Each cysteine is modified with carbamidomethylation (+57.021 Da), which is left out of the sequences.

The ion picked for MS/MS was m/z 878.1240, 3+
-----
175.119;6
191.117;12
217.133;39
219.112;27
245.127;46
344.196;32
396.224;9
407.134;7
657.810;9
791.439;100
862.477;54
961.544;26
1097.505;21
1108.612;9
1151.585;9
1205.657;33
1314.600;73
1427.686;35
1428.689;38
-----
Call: FALTDQFGRYDIPFVAPGTYVVR [90%]
Precursor error: +0.6 ppm
Intensity explained: 94%
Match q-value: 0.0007
Measured neutral mass: 2631.350 Da
Order not fixed by the main ion series: F1-A2, L3-D11, P17-V22
Fragment assignments: 791.439 y7 | 1314.600 b11 | 862.477 y8 | 245.127 PF internal | 217.133 PF-CO internal | 1428.689 b12 M+1 | 1427.686 b12 | 1205.657 y11 | 344.196 PFV internal | 219.112 b2 | 961.544 y9 | 191.117 a2 | 657.810 b11++ | 1108.612 y10 | 396.224 y7++ | 175.119 y1

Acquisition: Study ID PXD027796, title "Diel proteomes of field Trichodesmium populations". Sample details: organism: Trichodesmium; material: colonies of mixed morphology; setting: open ocean surface, subtropical Atlantic; extract: SDS protein extract, tryptic digest. Digestion of the proteins employed trypsin. Acquired on Q Exactive HF.